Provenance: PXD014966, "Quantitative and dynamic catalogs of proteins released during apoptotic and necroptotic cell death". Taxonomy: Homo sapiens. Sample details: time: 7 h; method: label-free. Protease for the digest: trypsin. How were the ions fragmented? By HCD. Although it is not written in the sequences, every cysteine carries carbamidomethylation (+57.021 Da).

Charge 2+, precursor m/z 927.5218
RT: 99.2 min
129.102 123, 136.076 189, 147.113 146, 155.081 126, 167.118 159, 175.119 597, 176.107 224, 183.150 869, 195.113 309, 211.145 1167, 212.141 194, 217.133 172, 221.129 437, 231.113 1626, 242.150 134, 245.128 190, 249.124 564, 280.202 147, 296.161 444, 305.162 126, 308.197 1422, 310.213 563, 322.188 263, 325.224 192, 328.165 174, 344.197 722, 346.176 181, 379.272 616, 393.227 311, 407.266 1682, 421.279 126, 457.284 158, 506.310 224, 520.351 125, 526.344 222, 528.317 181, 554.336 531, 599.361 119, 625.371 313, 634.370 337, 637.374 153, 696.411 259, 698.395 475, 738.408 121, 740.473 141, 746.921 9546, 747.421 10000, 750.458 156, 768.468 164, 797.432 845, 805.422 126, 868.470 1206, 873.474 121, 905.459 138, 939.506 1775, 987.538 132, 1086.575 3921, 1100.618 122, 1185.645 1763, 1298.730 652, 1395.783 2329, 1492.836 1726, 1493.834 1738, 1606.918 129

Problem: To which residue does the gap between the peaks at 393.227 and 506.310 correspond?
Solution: Observed difference: 113.083. Matching residue: leucine or isoleucine (L/I). Residue mass: 113.084.

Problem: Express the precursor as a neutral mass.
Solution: From (m/z − 1.00728) × 2 we get 1853.029 Da.

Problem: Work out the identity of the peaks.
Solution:
- 175.12: y1 +R
- 322.19: y2 +F
- 393.23: y3 +A
- 506.31: y4 +L
- 634.37: y5 +Q
- 797.43: y6 +Y
- 868.47: y7 +A
- 939.51: y8 +A
- 1086.58: y9 +F
- 1185.65: y10 +V
- 1298.73: y11 +L
- 1395.78: y12 +P
- 698.40: y12 2+
- 1492.84: y13 +P
- 746.92: y13 2+
- 249.12: b2 +FT
- 768.47: b7
- 305.16: y2-NH3
- 738.41: y13-NH3 2+
- 231.11: b2-H2O
- 344.20: b3-H2O
- 750.46: b7-H2O
- 221.13: a2
- 740.47: a7
- 167.12: int PP-CO
- 183.15: int LP-CO
- 195.11: int PP
- 211.15: int LP
- 242.15: int QL
- 308.20: int LPP
- 310.21: int PLV
- 407.27: int PPLV
- 421.28: int LPPL
- 457.28: int PLVF
- 528.32: int PLVFA
- 554.34: int PPLVF
- 599.36: int PLVFAA
- 625.37: int PPLVFA
- 136.08: imm. Y
- 747.42: y13 2+ iso1
- 1493.83: y13 iso1

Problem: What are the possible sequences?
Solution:
1. FTLPPLVFAAYQLAFR, probability 99%

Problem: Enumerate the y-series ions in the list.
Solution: y1, y2, y3, y4, y5, y6, y7, y8, y9, y10, y11, y12 and y13.

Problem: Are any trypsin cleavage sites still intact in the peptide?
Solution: There are none.